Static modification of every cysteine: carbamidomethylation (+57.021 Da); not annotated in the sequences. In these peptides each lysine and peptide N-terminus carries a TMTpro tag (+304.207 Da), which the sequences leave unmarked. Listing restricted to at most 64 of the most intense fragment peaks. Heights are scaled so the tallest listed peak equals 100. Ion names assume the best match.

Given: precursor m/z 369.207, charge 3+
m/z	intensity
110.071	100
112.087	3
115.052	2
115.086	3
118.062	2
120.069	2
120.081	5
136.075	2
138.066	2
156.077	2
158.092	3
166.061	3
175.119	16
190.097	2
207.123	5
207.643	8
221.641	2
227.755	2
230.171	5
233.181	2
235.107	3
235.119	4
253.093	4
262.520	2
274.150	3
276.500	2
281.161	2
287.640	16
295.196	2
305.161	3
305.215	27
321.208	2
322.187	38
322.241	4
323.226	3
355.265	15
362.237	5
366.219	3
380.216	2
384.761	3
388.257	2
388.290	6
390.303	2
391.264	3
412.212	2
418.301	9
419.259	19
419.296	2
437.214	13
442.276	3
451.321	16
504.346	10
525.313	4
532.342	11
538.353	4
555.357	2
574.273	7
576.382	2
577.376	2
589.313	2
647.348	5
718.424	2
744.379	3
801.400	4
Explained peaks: immonium H (110.07) | immonium R-17 (112.09) | immonium F (120.08) | y1-17 (158.09) | y1 (175.12) | int. HD (253.09) | y4^2+ (287.64) | y2-17 (305.16) | cleaved tag (305.22) | y2 (322.19) | b1 (362.24) | a2 (391.26) | b2 (419.26) | y3 (437.21) | a3 (504.35) | b3 (532.34) | y4 (574.27) | y6 (744.38)
Rank 1: GGLHDFR
Est. probability: 99%
Not ruled out: none close
Mods: only the fixed ones; Chemical formula: C43[13C]7H77N13[15N]2O13; Calculated monoisotopic mass: 1104.6001 Da; Backbone bonds with an ion: 6 of 6; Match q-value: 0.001; Protein match: Splicing factor, proline- and glutamine-rich (SFPQ, P23246); Residues: 26-32; Taxon: Homo sapiens; Neutral mass: 1104.599 Da; Order not shown by the fragments: none

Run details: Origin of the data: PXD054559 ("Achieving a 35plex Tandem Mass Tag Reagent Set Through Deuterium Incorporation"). In terms of species, the sample is from Homo sapiens. Protease for the digest: trypsin. The fragments were produced by HCD.